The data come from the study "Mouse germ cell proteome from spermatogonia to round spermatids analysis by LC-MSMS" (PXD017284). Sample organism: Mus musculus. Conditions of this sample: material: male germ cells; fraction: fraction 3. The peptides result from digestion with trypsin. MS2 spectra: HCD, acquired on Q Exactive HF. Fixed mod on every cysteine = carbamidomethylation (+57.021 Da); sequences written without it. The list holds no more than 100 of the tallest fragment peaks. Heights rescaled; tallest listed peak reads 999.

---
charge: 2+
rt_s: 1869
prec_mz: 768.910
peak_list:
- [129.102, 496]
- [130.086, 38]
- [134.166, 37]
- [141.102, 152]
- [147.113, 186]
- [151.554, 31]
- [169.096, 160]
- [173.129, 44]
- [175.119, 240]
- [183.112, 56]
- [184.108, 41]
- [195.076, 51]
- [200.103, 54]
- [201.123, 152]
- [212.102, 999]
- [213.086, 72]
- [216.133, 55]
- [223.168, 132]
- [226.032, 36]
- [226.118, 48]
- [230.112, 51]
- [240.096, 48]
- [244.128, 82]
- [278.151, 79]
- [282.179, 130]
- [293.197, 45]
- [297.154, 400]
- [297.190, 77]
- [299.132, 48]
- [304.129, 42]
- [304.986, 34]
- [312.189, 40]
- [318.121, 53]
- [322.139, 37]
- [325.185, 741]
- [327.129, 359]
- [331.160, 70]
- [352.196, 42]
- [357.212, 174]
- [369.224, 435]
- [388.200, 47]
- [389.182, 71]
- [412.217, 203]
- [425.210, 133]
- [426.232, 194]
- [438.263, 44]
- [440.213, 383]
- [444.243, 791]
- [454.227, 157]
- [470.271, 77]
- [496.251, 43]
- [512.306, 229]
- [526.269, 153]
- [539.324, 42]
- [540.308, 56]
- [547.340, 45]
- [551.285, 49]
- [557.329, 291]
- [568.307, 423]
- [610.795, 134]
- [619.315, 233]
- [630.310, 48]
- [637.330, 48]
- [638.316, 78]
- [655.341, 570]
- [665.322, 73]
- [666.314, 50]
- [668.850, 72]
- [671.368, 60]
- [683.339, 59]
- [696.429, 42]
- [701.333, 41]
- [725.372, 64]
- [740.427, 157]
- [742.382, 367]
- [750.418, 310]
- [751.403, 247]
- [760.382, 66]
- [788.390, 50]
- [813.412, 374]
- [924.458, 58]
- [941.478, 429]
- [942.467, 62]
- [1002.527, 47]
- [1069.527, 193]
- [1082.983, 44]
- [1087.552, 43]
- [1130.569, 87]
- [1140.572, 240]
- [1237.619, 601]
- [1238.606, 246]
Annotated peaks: {"175.119": "y(1)", "369.224": "y(3)", "470.271": "y(4)", "742.382": "y(7)", "813.412": "y(8)", "941.478": "y(9)", "1069.527": "y(10)", "1140.572": "y(11)", "1237.619": "y(12)", "619.315": "y(12)²⁺", "668.850": "y(13)²⁺", "201.123": "b(2)", "352.196": "y(3)-NH3", "924.458": "y(9)-NH3", "526.269": "y(10)-H2O²⁺", "183.112": "b(2)-H2O", "282.179": "b(3)-H2O", "173.129": "a(2)", "297.154": "int PAQ", "425.210": "int PAQQ", "496.251": "int PAQQA"}
Sequences that fit:
- LSVPAQQASGQTPPR (prob. 99%)
Modified residues: none | Calculated mass: 1535.8056 Da | Source protein: ETS-related transcription factor Elf-2 (Elf2, Q9JHC9) | Measured neutral mass: 1535.805 Da | Order taken from the database: L1-S2, S9-Q11